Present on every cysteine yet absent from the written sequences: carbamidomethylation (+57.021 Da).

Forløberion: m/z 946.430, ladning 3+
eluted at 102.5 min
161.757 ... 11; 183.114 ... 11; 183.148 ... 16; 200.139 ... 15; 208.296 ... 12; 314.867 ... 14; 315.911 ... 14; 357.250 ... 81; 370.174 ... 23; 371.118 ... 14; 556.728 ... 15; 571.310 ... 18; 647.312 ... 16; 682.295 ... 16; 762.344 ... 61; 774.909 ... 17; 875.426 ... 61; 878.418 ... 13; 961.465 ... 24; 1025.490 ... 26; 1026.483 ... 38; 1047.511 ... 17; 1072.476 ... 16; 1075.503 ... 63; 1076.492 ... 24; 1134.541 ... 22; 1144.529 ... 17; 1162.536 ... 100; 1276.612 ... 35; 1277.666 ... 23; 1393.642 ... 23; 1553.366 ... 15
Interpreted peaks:
mz,ion
357.250,y3
961.465,y8
647.312,b5
762.344,b6
875.426,b7
1075.503,b9
1162.536,b10
1144.529,b10-H2O
1047.511,a9
1134.541,a10
370.174,SPNA internal
Likeliest peptide: RDDFLDLAESPNASDTECSDEIPLK, 0.90
Molecular formula: C118H185N31O48S
Calculated monoisotopic mass: 2836.2709 Da
Matched intensity: 56%
Bond coverage: 7 of 24
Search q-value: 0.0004
Source protein: GRAM domain-containing protein 4 (GRAMD4, Q6IC98)
Precursor neutral mass: 2836.268 Da
Stretches of unproven order: R1-L5, A8-E9, P11-E17, C18-I22, P23-K25

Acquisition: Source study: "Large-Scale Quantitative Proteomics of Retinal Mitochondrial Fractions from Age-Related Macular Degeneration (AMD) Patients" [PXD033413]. Organism(s): Homo sapiens. Conditions of this sample: material: retinal pigment epithelium, organelle-enriched fraction; clinical group: no AMD (Minnesota Grading System stage 1). Peptides were generated by digestion with trypsin. MS/MS acquired on Orbitrap Fusion Lumos.